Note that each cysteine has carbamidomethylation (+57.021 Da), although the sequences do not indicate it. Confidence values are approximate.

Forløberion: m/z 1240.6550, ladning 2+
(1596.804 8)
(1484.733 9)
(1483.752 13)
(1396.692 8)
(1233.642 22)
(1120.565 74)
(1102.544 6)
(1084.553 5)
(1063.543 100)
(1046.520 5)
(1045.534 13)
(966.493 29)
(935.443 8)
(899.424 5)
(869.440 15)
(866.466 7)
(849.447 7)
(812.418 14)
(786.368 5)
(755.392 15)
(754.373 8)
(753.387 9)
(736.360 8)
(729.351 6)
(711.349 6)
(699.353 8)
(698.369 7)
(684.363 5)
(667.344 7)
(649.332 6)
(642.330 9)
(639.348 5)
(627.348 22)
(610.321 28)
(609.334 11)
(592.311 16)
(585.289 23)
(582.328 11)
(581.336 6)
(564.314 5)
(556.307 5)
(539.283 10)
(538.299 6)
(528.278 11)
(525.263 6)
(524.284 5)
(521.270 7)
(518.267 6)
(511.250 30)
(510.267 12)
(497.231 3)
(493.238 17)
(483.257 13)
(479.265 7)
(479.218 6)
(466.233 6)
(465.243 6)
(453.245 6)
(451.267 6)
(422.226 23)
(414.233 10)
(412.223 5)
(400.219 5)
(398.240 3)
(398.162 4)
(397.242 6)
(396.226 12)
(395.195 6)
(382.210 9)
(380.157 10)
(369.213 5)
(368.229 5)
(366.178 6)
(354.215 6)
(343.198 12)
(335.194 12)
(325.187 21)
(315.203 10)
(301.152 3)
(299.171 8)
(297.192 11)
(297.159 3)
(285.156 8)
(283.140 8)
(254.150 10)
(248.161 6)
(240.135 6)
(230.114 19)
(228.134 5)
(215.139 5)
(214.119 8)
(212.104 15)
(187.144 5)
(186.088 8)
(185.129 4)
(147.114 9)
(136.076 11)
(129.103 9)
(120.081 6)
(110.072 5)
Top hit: AGTLANVGSILSYLGPPGGGLYSSTK (almost certain, 99%)
Theoretical neutral mass: 2479.2959 Da | Intensity explained: 69% | Bond coverage: 21 of 25 | Protein: 3-oxoacyl-(Acyl-carrier-protein) reductase (NCU04592, Q1K625) | Protein positions: 134-159 | Species: Neurospora crassa | Order not fixed by the main ion series: A1-T3, S9-L11
Ions assigned: y1 +K (147.114) | y2 +T (248.161) | y3 +S (335.194) | y4 +S (422.226) | y5 +Y (585.289) | y6 +L (698.369) | y7 +G (755.392) | y8 +G (812.418) | y9 +G (869.440) | y10 +P (966.493) | y11 +P (1063.543) | y12 +G (1120.565) | y13 +L (1233.642) | y14 +Y (1396.692) | y15 +S (1483.752) | b3 +AGT (230.114) | b4 +L (343.198) | b5 +A (414.233) | b6 +N (528.278) | b7 +V (627.348) | b8 +G (684.363) | y1-H2O (129.103) | y11-H2O (1045.534) | y11-NH3 (1046.520) | y12-H2O (1102.544) | b3-H2O (212.104) | b4-H2O (325.187) | b5-H2O (396.226) | b6-H2O (510.267) | b6-NH3 (511.250) | b7-H2O (609.334) | b7-NH3 (610.321) | b8-NH3 (667.344) | b9-H2O (753.387) | b9-NH3 (754.373) | b10-H2O (866.466) | a4 (315.203) | int. LA (185.129) | int. AN (186.088) | int. TL-CO (187.144) | int. NV (214.119) | int. TL (215.139) | int. GGL (228.134) | int. ANV (285.156) | int. LAN (299.171) | int. PPGGG (366.178) | int. PGGGL (382.210) | int. LANV (398.240) | int. TLAN (400.219) | int. PPGGGL (479.265) | imm(Y) (136.076)

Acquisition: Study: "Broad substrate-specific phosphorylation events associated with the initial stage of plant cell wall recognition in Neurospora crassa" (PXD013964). The sample was prepared from Neurospora crassa. Recorded for this sample: strain: FGSC 2489; genotype: wild type; medium: Vogel's salts, pre-grown on 2% sucrose; treatment: D-galacturonic acid + L-rhamnose; dose: 1 mM each; time: 2 minute. Digestion: trypsin. Acquisition was done on Q Exactive.